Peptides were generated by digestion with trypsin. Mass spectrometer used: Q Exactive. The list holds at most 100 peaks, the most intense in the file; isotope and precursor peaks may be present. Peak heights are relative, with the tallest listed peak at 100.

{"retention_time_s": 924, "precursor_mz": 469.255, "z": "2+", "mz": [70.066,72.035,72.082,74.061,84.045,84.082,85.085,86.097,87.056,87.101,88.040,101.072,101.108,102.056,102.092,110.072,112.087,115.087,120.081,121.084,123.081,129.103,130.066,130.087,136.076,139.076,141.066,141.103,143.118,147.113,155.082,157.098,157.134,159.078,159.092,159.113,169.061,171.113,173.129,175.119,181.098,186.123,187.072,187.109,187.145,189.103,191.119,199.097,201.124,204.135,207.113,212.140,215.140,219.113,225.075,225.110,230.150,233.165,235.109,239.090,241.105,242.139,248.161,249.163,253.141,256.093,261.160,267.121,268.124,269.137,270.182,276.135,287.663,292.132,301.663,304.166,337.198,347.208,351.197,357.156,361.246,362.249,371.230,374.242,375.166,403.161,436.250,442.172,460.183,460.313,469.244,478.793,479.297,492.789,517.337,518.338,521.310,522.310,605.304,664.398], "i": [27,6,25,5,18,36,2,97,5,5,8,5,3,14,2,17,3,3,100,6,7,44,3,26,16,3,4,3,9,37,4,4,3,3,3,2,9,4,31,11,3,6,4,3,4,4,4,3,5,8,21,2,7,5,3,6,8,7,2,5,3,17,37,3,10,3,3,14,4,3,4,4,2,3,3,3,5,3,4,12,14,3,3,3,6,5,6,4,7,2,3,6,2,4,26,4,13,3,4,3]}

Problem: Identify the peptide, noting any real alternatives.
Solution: EGSFGVITK 0.99

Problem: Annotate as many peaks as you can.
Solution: y1 (147.11); y2 (248.16); y3 (361.25); y4 (460.31); y5 (517.34); y6 (664.40); b2 (187.07); y1-H2O (129.10); y1-NH3 (130.09); y2-H2O (230.15); b2-H2O (169.06); b3-H2O (256.09); b4-H2O (403.16); b5-H2O (460.18); a1 (102.06); a2 (159.08); int GV (157.10); int IT-CO (187.15); int SF-CO (207.11); int IT (215.14); int SF (235.11); int GVI (270.18); int GSF (292.13); int FGV (304.17); int GVIT (371.23); imm V (72.08); imm T (74.06); imm E-H2O (84.05); imm K-NH3 (84.08); imm L/I (86.10); imm K (101.11); imm F (120.08); imm K-NH3 M+1 (85.09); imm L/I M+1 (87.10); imm F M+1 (121.08); y2 M+1 (249.16); y3 M+1 (362.25); y5 M+1 (518.34)

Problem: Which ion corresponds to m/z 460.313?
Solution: m/z 460.313 is due to y4, that is, the last 4 residues (VITK), charge 1+.